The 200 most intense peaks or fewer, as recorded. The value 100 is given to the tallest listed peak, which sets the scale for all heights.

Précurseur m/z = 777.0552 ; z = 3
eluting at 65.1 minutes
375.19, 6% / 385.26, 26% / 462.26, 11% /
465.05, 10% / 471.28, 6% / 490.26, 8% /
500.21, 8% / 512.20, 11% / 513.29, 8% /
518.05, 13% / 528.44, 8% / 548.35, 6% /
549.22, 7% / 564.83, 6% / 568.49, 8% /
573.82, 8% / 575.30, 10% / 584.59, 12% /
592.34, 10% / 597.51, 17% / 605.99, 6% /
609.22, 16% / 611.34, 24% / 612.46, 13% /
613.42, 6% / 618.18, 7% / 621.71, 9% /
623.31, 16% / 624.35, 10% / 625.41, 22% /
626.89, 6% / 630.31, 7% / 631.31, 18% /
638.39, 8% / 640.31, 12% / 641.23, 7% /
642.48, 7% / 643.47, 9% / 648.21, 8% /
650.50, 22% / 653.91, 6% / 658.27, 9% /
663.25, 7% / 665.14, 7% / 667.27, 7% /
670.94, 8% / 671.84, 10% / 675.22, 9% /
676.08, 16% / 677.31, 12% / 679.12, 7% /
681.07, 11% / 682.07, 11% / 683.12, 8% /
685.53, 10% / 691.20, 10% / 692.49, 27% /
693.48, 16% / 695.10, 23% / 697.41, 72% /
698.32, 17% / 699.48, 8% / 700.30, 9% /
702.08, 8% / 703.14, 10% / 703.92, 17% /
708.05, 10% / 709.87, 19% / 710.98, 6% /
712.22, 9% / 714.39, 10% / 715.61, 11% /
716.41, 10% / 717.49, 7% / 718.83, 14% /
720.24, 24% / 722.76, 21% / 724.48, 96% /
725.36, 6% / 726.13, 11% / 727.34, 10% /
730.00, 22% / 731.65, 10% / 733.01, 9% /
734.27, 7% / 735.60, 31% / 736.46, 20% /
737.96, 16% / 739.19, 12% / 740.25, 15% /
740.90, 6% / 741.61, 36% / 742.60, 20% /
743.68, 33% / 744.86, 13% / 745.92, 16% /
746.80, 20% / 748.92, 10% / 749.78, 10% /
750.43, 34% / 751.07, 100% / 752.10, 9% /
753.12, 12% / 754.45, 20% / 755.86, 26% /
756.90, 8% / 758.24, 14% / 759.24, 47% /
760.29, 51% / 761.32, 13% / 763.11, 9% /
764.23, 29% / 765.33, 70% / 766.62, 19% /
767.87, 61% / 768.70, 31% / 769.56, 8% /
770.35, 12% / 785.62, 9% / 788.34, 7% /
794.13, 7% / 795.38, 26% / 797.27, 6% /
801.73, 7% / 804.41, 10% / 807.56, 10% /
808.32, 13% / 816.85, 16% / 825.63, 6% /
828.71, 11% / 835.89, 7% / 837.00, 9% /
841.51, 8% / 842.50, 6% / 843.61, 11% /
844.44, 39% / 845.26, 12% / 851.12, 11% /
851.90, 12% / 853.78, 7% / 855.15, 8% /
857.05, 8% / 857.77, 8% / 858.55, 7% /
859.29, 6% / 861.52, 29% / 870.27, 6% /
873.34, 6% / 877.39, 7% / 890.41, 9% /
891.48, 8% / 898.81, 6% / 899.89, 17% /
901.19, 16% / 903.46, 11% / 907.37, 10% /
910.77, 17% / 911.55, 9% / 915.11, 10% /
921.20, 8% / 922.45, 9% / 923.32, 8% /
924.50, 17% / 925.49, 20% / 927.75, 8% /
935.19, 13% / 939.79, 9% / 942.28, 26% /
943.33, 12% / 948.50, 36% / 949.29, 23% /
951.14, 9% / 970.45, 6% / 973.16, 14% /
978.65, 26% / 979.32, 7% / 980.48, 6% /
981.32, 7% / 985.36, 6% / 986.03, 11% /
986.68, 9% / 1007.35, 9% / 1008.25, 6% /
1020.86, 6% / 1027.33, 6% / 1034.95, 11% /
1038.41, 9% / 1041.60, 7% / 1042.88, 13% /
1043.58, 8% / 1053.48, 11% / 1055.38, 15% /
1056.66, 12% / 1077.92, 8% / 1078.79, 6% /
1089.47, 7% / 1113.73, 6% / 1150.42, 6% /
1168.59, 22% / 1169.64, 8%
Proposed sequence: ETSPQNSVVIIDMAM(ox)PSQPLR (0.50); alternatively ETSPQNSVVIIDM(ox)AMPSQPLR (0.40)
Peak identities, assuming the first: 697.41 (y6), 844.44 (y7), 743.68 (b14^2 or y13^2), 385.26 (y3), 1168.59 (b11), 698.32 (y6 M+1), 973.16 (b18^2), 845.26 (y7 M+1), 708.05 (b13^2), 837.00 (y15^2), 528.44 (b10^2), 1169.64 (b11 M+1)

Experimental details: The protease used was trypsin. Ion dissociation was performed by CID. Expect fragment mass errors of up to 0.5 m/z.